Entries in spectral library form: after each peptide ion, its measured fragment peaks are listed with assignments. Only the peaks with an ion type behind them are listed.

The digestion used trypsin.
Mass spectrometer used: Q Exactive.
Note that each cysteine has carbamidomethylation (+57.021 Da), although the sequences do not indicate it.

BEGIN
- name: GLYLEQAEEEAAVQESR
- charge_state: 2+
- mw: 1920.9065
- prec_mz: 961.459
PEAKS
101.071 <20>(immonium Q) 102.055 <18>(immonium E) 112.087 <23>(immonium R-17) 136.076 <999>(immonium Y) 143.118 <64>(a2) 171.111 <72>(b2) 175.118 <85>(y1) 200.102 <16>(internal QA) 215.138 <22>(internal LE-28) 240.098 <29>(internal EQ-18)
242.148 <25>(internal AAV) 243.132 <44>(internal LE) 249.159 <82>(internal LY-28) 258.107 <23>(internal EQ) 262.150 <166>(y2) 277.153 <64>(internal LY) 311.136 <21>(internal EQA-18) 312.119 <17>(internal AEE-18) 329.145 <20>(internal EQA) 330.128 <31>(internal AEE)
334.175 <354>(b3) 371.190 <38>(internal LEQ) 391.192 <34>(y3) 406.196 <21>(internal YLE) 419.265 <29>(a4) 447.260 <17>(b4) 519.249 <137>(y4) 618.315 <94>(y5) 665.294 <20>(y12-17^2) 689.352 <106>(y6)
760.389 <193>(y7) 889.436 <226>(y8) 1000.457 <30>(y9-18) 1018.479 <195>(y9) 1147.515 <185>(y10) 1218.557 <529>(y11) 1328.600 <57>(y12-18) 1346.598 <207>(y12) 1457.647 <58>(y13-18) 1475.637 <120>(y13)
1588.735 <51>(y14)
END
Posterior probability: 0.99

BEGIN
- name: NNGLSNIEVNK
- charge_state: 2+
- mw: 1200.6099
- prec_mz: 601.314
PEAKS
84.044 <100>(immonium E-18) 84.081 <528>(immonium K-17) 86.097 <933>(immonium L/I) 87.056 <73>(a1) 102.055 <88>(immonium E) 129.102 <999>(y1-18) 130.087 <224>(y1-17) 147.113 <486>(y1) 212.067 <161>(b2-17) 229.093 <333>(b2)
244.129 <56>(y2-17) 261.157 <255>(y2) 286.116 <222>(b3) 360.224 <200>(y3) 444.209 <95>(internal SNIE) 489.268 <227>(y4) 716.394 <111>(y6) 803.421 <203>(y7) 973.534 <119>(y9)
END
Posterior probability: 0.99

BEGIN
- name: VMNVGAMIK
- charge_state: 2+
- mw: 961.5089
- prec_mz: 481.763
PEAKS
104.054 <431>(immonium M) 129.103 <369>(y1-18) 130.087 <314>(y1-17) 147.113 <602>(y1) 203.121 <999>(a2) 228.136 <105>(internal VGA) 231.116 <189>(b2) 242.186 <63>(y2-18) 260.107 <246>(internal GAM) 260.197 <404>(y2)
271.141 <209>(internal NVG) 342.178 <299>(internal NVGA) 345.158 <51>(b3) 359.174 <90>(internal VGAM) 391.235 <180>(y3) 519.296 <419>(y5) 572.282 <221>(b6) 618.363 <145>(y6) 715.383 <60>(y7-17) 732.403 <405>(y7)
863.441 <154>(y8)
END
Posterior probability: 0.99

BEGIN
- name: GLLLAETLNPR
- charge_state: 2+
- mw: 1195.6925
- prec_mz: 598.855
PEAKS
102.055 <45>(immonium E) 143.118 <271>(a2) 157.134 <35>(internal LA-28) 171.113 <317>(b2) 175.119 <85>(y1) 185.129 <43>(internal LA) 199.181 <127>(internal LL-28) 201.088 <23>(internal AE) 227.176 <87>(internal LL) 255.146 <172>(y2-17)
272.173 <189>(y2) 284.198 <236>(b3) 325.189 <39>(internal LNP) 356.189 <20>(y6-18^2) 369.188 <46>(y3-17) 386.214 <77>(y3) 499.298 <86>(y4) 729.390 <318>(y6) 782.408 <29>(y7-18) 800.425 <999>(y7)
895.495 <41>(y8-18) 913.508 <542>(y8) 1026.592 <50>(y9)
END
Posterior probability: 0.99

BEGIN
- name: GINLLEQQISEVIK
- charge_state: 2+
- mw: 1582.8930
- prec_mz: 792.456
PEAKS
101.071 <65>(immonium Q) 129.102 <141>(y1-18) 130.086 <102>(y1-17) 143.118 <455>(a2) 147.113 <237>(y1) 171.113 <335>(b2) 199.181 <72>(internal LL-28) 200.140 <345>(internal IN-28) 217.080 <57>(internal SE) 227.176 <83>(internal LL)
228.135 <212>(internal IN) 257.125 <55>(internal QQ) 260.198 <148>(y2) 285.156 <999>(b3) 316.149 <84>(internal SEV) 341.219 <99>(internal INL) 370.245 <87>(a4) 398.243 <112>(b4) 575.337 <220>(y5) 688.414 <77>(y6)
1056.568 <120>(y9-17) 1073.578 <375>(y9) 1186.654 <307>(y10)
END
Posterior probability: 0.99

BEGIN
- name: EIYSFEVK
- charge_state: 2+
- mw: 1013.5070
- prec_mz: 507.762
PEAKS
72.080 <100>(immonium V) 84.045 <73>(immonium E-18) 84.081 <97>(immonium K-17) 86.097 <517>(immonium L/I) 102.056 <75>(a1) 120.081 <156>(immonium F) 129.103 <160>(y1-18) 130.087 <83>(y1-17) 136.076 <999>(immonium Y) 147.113 <203>(y1)
207.113 <57>(internal SF-28) 215.139 <524>(a2) 223.108 <495>(internal YS-28) 225.124 <38>(b2-18) 228.171 <30>(y2-18) 233.093 <40>(internal YS-18) 235.108 <105>(internal SF) 243.134 <48>(b2) 246.182 <228>(y2) 251.103 <139>(internal YS)
277.119 <118>(internal FE) 357.214 <120>(y3-18) 364.151 <220>(internal SFE) 375.225 <58>(y3) 380.161 <82>(internal YSF-18) 398.172 <25>(internal YSF) 463.218 <31>(internal SFEV) 522.293 <195>(y4) 527.216 <102>(internal YSFE) 591.315 <17>(y5-18)
609.326 <544>(y5) 754.375 <20>(y6-18) 772.387 <386>(y6)
END
Posterior probability: 0.99